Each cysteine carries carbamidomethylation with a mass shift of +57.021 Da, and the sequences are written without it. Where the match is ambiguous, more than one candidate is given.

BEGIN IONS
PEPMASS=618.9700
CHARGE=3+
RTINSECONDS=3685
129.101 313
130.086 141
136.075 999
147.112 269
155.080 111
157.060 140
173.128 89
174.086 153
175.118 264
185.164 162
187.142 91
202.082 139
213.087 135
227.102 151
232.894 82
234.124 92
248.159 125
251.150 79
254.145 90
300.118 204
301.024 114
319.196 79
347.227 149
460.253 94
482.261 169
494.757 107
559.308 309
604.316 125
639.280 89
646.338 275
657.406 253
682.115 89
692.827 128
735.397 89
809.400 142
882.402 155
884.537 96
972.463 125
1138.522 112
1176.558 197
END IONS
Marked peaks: 136.075 is immonium Y, 129.101 is y(1)-H2O, 559.308 is y(5), 646.338 is y(6), 147.112 is y(1), 300.118 is int(SPD), 1176.558 is y(10), 174.086 is a(2), 347.227 is y(3), 809.400 is y(7), 130.086 is y(1)-NH3, 202.082 is b(2), 213.087 is int(PD), 692.827 is y(12)²⁺, 972.463 is y(8), 251.150 is int(LH)
Hits:
1. NSGVLHAGFYYSPDSLK (99%)
Mods: none
Calculated mass: 1853.8948 Da
Error: -3.6 ppm
Measured neutral mass: 1853.888 Da
Order taken from the database: N1-S2, G3-L5, H6-A7, G8-F9, P13-D14, S15-L16

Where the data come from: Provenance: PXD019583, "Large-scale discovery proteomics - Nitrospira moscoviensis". Sample origin: Nitrospira moscoviensis. Conditions of this sample: run type: fraction series; strain: M-1; genome: NZ_CP011801.1; material: cells; medium: NOB mineral salts medium with nitrite; setting: membrane bioreactor, steady state; extract: soluble protein fraction, high pH reversed-phase fractionated; fraction: high pH fraction 5. Proteins were subjected to digestion with trypsin. Instrument = Q Exactive.